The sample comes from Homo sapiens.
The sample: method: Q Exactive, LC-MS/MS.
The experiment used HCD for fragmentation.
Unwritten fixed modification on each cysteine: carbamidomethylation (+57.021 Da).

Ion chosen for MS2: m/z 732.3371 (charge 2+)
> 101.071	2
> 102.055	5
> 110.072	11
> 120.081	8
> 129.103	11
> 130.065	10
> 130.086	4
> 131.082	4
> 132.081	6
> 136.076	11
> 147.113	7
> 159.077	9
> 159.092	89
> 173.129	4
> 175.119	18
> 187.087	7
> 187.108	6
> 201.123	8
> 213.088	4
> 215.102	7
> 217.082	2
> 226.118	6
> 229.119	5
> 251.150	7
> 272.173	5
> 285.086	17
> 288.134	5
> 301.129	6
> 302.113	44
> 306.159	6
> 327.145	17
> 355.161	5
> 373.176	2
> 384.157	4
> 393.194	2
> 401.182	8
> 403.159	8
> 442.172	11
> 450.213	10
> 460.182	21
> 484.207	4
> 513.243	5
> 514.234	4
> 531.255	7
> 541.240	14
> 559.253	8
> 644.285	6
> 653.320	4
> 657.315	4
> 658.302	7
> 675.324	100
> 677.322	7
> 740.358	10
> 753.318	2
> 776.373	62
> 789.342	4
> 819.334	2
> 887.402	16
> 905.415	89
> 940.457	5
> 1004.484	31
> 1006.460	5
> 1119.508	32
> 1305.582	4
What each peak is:
* 175.119 = y1
* 306.159 = y2
* 393.194 = y3
* 450.213 = y4
* 675.324 = y6
* 776.373 = y7
* 905.415 = y8
* 1004.484 = y9
* 1119.508 = y10
* 1305.582 = y11
* 159.077 = b2
* 460.182 = b4
* 559.253 = b5
* 789.342 = b7
* 657.315 = y6-H2O
* 658.302 = y6-NH3
* 887.402 = y8-H2O
* 327.145 = b3-H2O
* 442.172 = b4-H2O
* 541.240 = b5-H2O
* 131.082 = a2
* 531.255 = a5
* 187.108 = int DV-CO
* 201.123 = int VE-CO
* 215.102 = int DV
* 226.118 = int PQ
* 229.119 = int VE
* 288.134 = int TW
* 302.113 = int WD
* 401.182 = int WDV
* 403.159 = int TWD
* 101.071 = imm Q
* 102.055 = imm E
* 159.092 = imm W
Best match: GTWDVETPQGSMR
ID confidence: 0.99
Close rivals: -
Molecular formula: C61H94N18O22S; Monoisotopic mass: 1462.6511 Da; Precursor mass error: +5.9 ppm; Explained intensity: 78%; Source protein: Dimethylglycine dehydrogenase, mitochondrial (DMGDH, Q9UI17); Measured neutral mass: 1462.660 Da; Order not fixed by the main ion series: G1-T2, P8-Q9